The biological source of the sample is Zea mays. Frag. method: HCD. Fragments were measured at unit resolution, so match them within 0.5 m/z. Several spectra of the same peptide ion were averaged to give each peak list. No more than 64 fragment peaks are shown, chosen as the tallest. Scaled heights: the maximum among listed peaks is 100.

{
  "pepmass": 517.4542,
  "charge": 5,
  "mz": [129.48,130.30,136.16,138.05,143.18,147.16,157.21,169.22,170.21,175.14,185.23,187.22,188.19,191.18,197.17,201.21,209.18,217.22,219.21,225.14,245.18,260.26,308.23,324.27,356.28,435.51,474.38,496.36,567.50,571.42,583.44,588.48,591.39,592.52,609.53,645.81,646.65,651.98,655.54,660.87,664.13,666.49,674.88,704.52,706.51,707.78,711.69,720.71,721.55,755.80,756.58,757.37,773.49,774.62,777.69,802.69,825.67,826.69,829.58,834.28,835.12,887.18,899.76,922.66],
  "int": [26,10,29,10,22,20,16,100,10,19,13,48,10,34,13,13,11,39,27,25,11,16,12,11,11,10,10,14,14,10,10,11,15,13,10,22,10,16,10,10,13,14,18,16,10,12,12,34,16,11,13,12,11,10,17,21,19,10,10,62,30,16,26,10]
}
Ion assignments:
mz,ion
147.16,y1
260.26,y2
496.36,y4
567.50,y5
666.49,y6
829.58,y7
660.87,y11++
711.69,y12++
834.28,y15++
899.76,y16++
245.18,b2
217.22,a2
136.16,imm(Y)
Leading candidate: LMAFVSHMGTSTHC[+57.0215]GHYVAHVLK (0.99)
Molecular formula: C114H175N33O30S3 | Cleavages seen: 11 of 22 | Order not shown by the fragments: L1-M2, A3-H7, G9-S11, H13-H16, H20-V21